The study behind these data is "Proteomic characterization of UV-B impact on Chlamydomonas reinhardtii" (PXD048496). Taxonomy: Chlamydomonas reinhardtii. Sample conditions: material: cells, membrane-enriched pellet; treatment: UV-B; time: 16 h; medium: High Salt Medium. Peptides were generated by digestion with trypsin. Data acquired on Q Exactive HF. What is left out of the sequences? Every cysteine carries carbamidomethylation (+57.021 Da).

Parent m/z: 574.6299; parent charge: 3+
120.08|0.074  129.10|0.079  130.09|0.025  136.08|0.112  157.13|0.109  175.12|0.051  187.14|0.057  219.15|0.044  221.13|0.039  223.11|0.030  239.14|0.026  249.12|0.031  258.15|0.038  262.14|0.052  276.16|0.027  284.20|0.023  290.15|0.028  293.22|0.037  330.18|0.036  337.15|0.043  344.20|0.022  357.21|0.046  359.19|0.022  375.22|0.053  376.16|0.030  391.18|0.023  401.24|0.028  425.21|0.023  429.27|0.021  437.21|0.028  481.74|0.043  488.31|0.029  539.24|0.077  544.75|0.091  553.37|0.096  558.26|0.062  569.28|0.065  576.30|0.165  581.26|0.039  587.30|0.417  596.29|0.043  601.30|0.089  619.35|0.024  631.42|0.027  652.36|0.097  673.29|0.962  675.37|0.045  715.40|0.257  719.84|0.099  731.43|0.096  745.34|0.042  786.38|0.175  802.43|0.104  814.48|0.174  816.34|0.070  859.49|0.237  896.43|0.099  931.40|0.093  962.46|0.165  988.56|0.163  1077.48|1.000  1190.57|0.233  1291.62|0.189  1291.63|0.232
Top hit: ALVFTIDCSKPVEDK (prob. 0.99)
Modifications: only the fixed ones
Calculated monoisotopic mass: 1720.8706 Da
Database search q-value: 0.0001
Protein's organism: Chlamydomonas reinhardtii
Neutral mass: 1720.868 Da
Order not fixed by the main ion series: A1-V3, P11-V12, D14-K15
Assignments:
y9	1077.48
y5	587.30
y6	715.40
y10	1190.57
y11	1291.62
y8	962.46
a2	157.13
y7	802.43
y12++	719.84
y1-H2O	129.10
y9++	539.24
immonium F	120.08
y5-H2O	569.28
y2	262.14
y8++	481.74
internal-FT-CO	221.13
internal-FT	249.12
y1-NH3	130.09
y3	391.18
b3	284.20
Another precursor seems to contribute: TREGNDLYTEMKESGVIVEK, charge 4, m/z 575.29; its peaks: y2 276.16, y3 375.22, b5 558.26, b6 673.29, y7 731.43